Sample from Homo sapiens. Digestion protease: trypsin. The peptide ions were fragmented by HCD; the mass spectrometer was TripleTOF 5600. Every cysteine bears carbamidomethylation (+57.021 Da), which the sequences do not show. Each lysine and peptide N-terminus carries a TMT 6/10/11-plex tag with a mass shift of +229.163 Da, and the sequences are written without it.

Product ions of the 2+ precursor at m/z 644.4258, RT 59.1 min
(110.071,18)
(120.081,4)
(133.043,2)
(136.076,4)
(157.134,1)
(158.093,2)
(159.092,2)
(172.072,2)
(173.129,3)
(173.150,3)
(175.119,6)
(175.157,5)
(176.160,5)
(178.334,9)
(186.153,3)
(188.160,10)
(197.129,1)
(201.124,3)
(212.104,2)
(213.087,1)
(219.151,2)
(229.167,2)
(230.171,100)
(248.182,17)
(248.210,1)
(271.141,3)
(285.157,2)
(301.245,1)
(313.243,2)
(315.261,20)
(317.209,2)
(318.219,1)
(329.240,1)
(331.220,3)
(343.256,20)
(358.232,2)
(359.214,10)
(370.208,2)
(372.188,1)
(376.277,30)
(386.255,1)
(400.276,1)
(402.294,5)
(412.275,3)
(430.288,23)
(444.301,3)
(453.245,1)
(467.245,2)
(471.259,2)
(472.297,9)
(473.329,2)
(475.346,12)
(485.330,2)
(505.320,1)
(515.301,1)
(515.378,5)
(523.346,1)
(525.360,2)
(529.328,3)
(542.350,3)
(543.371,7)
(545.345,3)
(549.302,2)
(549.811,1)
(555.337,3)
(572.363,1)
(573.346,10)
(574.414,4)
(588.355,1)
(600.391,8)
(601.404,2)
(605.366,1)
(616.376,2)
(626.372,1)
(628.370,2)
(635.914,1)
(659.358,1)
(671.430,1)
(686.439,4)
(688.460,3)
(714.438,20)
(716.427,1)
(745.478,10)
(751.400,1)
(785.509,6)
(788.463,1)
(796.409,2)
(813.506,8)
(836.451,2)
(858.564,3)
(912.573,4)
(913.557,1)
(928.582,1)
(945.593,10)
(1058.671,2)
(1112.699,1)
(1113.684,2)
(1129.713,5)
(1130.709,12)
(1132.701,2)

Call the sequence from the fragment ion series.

The 2+ precursor ion, m/z 644.4258, has neutral mass 1286.837 Da.

y ions, from the C-terminus, starting at water plus a proton (19.018):
y1 376.277: +357.259 = K(+229.16)
y2 475.346: +99.069 = V
y3 574.414: +99.068 = V
y4 688.460: +114.046 = N
y5 745.478: +57.018 = G
y6 858.564: +113.086 = L/I
y7 945.593: +87.029 = S
How far from the last y ion to MH+? 342.25 = L/I with the terminal +229.16

b ladder (N-terminus first), start = proton (1.007):
b1 343.256: +342.249 = L/I with the terminal +229.16
b2 430.288: +87.032 = S
b3 543.371: +113.083 = L/I
b4 600.391: +57.020 = G
b5 714.438: +114.047 = N
b6 813.506: +99.068 = V
b7 912.573: +99.067 = V
Mass difference, last b ion to MH+ minus H2O: 357.26 = K(+229.16)

The assignment is ISIGNVVK, and calculation gives its mass as 1286.833 Da. Caveat: nothing in these steps tells L from I.

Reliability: 99%
Annotation: intact tag 230.171; int GNV 271.141; int IGN 285.157; a1 315.261; b1 343.256; int GNVV 370.208; int SIGN 372.188; y1 376.277; a2 402.294; b2-H2O 412.275; b2 430.288; y2 475.346; a3 515.378; b3-H2O 525.360; b3 543.371; y3 574.414; b4 600.391; precursor-NH3 2+ 635.914; y4-NH3 671.430; a5 686.439; y4 688.460; b5 714.438; y5 745.478; a6 785.509; b6 813.506; y6 858.564; b7 912.573; y7 945.593